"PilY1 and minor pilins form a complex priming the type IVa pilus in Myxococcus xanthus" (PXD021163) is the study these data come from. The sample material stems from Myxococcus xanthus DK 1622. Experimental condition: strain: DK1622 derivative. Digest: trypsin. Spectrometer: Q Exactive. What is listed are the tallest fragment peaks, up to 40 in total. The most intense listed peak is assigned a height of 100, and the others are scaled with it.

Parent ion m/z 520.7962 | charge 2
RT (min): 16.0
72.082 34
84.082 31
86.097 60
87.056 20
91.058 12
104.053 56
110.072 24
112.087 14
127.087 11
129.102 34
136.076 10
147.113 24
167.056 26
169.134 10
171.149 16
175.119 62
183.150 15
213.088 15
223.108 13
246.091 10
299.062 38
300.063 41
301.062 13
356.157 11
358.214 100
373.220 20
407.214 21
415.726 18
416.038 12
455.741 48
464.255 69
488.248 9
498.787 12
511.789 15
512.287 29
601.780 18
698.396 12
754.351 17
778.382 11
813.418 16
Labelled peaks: 175.12 y1 | 373.22 y3 | 358.21 y6 2+ | 415.73 y7 2+ | 464.26 y8 2+ | 698.40 y6-NH3 | 813.42 y7-NH3 | 407.21 y7-NH3 2+ | 455.74 y8-NH3 2+ | 183.15 a2 | 511.79 precursor-H2O 2+ | 512.29 precursor-NH3 2+ | 213.09 internal-PD | 72.08 imm. V | 86.10 imm. L/I | 112.09 imm. R-NH3
ID: LPDSVRPTR, 99%
Modified residues: none
Calculated monoisotopic mass: 1039.5774 Da
Error: +0.4 ppm
Matched intensity: 53%
Taxon: Myxococcus xanthus